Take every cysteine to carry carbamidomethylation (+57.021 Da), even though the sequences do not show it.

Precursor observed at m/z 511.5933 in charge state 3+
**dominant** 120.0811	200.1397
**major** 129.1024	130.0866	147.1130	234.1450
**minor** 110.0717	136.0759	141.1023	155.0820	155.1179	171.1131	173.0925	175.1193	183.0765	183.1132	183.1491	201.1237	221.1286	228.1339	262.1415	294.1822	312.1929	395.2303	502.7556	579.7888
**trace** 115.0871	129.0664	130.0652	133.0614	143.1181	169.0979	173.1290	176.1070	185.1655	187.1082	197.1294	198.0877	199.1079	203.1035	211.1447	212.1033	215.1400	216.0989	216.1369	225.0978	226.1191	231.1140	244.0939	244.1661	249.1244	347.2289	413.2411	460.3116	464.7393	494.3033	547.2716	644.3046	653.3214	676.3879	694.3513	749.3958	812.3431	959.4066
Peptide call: NIFTEDHSELISK - near certain
Mods: none; Bonds covered: 8 of 12; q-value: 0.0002; From protein: Cell death protein 4 (ced-4, P30429); Residues: 34-46; Measured neutral mass: 1531.758 Da
Peak identities: 147.11 is y1, 234.15 is y2, 347.23 is y3, 460.31 is y4, 676.39 is y6, 464.74 is y8 2+, 579.79 is y10 2+, 653.32 is y11 2+, 228.13 is b2, 129.10 is y1-H2O, 130.09 is y1-NH3, 216.14 is y2-H2O, 200.14 is a2, 173.13 is int(IS-CO), 183.11 is int(IS-H2O), 201.12 is int(IS), 221.13 is int(FT-CO), 225.10 is int(HS), 231.11 is int(FT-H2O), 249.12 is int(FT), 110.07 is Imm-H, 120.08 is Imm-F

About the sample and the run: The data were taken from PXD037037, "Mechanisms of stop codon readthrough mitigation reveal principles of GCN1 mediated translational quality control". Species in the dataset: Caenorhabditis elegans and Homo sapiens. The sample was digested using trypsin. Acquired on Q Exactive HF with HCD.